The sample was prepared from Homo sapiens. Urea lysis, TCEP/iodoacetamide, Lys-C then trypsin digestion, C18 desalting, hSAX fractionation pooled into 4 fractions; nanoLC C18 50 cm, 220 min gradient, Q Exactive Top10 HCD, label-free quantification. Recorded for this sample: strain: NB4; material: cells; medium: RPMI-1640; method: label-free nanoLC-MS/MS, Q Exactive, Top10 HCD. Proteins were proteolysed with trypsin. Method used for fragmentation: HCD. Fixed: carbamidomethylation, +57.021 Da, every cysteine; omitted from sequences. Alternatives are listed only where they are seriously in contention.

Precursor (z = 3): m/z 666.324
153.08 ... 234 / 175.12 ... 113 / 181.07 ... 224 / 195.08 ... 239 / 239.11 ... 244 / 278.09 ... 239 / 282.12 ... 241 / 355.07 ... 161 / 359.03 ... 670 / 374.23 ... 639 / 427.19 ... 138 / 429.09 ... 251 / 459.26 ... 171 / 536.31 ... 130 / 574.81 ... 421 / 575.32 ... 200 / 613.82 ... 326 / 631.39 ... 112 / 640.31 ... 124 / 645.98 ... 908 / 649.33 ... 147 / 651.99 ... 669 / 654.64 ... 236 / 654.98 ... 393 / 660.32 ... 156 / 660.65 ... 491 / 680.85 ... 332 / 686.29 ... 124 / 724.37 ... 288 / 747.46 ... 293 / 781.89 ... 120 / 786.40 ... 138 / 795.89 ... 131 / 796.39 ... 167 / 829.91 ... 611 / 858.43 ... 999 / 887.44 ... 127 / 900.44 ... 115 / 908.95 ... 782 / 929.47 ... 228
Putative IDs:
- (carb)-HTGPNSPDTANDGFVRLR (90%)
Modified residues: carbamylation on the N-terminus
Molecular formula: C83H129N29O29
Precursor neutral mass: 1995.950 Da
Assigned peaks: 175.12 -> y1, 747.46 -> y6, 374.23 -> y6(2+), 574.81 -> y10(2+), 680.85 -> y12(2+), 724.37 -> y13(2+), 829.91 -> y15(2+), 858.43 -> y16(2+), 908.95 -> y17(2+), 181.07 -> b1, 282.12 -> b2, 153.08 -> a1, 660.32 -> prec-18(3+), 660.65 -> prec-17(3+)